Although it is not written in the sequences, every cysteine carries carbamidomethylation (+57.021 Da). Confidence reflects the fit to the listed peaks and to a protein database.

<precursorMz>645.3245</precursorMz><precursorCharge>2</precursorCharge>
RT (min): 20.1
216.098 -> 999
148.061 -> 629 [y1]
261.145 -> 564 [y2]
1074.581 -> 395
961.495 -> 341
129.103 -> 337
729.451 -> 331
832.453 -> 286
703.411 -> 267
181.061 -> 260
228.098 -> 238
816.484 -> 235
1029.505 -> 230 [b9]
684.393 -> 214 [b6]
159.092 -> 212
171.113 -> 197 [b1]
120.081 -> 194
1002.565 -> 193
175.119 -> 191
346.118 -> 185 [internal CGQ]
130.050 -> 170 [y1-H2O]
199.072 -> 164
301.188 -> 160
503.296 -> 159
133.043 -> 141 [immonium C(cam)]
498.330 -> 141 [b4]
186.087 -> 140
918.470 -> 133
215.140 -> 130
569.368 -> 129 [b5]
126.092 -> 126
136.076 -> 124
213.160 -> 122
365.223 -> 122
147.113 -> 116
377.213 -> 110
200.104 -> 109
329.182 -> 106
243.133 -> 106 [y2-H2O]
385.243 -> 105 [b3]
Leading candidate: [Acetyl]-KITIADCGQLE - 85% / other - 15%
Calculated mass: 1288.6333 Da; Matched intensity: 31%; Protein: Peptidyl-prolyl cis-trans isomerase A (PPIA, P62937); Precursor neutral mass: 1288.634 Da; Order taken from the database: I2-T3, C7-Q9

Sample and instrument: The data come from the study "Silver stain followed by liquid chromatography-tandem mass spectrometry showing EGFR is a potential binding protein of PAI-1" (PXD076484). The sample was sourced from Homo sapiens. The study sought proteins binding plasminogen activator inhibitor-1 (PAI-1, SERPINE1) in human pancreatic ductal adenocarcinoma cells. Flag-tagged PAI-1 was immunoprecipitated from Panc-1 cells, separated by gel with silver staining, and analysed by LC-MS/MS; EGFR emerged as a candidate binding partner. Experimental condition: strain: Panc-1; material: pancreatic ductal adenocarcinoma cells; treatment: pull-down with bait Flag-PAI-1; extract: anti-Flag immunoprecipitate. The peptides come from proteins digested with trypsin. Mass spectrometer Q Exactive Plus, fragmentation HCD.